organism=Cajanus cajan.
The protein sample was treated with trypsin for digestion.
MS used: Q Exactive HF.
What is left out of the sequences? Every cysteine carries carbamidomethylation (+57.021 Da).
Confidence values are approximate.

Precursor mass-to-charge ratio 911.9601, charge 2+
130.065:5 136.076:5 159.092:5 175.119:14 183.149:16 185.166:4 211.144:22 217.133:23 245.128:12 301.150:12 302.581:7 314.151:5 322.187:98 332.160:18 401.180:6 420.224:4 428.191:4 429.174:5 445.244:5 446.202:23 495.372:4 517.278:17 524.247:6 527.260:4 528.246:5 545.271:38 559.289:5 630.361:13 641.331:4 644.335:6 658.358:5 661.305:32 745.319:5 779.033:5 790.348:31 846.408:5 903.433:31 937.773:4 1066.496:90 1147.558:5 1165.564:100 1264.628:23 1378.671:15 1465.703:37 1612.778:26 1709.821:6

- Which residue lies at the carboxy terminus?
  R, arginine.

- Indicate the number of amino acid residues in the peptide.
  Residue count: 15.

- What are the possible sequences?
  IPFSNVVYIEHSDFR [very strong]

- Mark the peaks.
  {"136.076": "imm. Y", "175.119": "y1", "183.149": "a2", "211.144": "b2", "217.133": "int(PF-CO)", "245.128": "int(PF)", "301.150": "int(SNV)", "314.151": "int(PFS-H2O)", "322.187": "y2", "332.160": "int(PFS)", "445.244": "b4", "446.202": "int(PFSN)", "524.247": "y4", "545.271": "int(PFSNV)", "559.289": "b5", "630.361": "a6", "641.331": "b6-NH3", "658.358": "b6", "661.305": "y5", "790.348": "y6", "846.408": "y14-H2O²⁺", "903.433": "y7", "1066.496": "y8", "1147.558": "y9-H2O", "1165.564": "y9", "1264.628": "y10", "1378.671": "y11", "1465.703": "y12", "1612.778": "y13", "1709.821": "y14"}